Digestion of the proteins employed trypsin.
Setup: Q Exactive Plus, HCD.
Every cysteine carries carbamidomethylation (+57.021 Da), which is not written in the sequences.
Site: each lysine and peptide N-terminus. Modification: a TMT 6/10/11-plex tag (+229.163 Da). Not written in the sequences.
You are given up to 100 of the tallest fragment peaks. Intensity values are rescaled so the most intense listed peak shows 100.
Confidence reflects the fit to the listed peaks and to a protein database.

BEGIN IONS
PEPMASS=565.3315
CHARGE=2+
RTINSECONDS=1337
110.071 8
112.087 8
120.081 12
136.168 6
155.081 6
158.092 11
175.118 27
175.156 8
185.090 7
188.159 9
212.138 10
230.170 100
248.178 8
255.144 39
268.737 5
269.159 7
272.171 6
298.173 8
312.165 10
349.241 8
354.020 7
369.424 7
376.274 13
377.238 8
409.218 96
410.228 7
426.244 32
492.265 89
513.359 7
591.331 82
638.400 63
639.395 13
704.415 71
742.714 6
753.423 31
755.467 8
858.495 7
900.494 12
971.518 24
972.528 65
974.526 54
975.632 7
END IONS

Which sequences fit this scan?
FDVIPGPR - 0.99

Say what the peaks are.
imm R-NH3 at 112.09, imm F at 120.08, internal PG at 155.08, y1-NH3 at 158.09, y1 at 175.12, cleaved tag at 230.17, y2-NH3 at 255.14, y2 at 272.17, y3-NH3 at 312.17, a1 at 349.24, b1 at 377.24, y4-NH3 at 409.22, y4 at 426.24, b2 at 492.27, b3 at 591.33, y6 at 638.40, b4 at 704.42, y7 at 753.42, b6 at 858.50

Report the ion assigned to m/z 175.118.
The peak at m/z 175.118 belongs to y1, i.e. the last residue (R), charge 1+.

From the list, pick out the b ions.
b1, b2, b3, b4 and b6.

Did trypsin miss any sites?
Count: 0.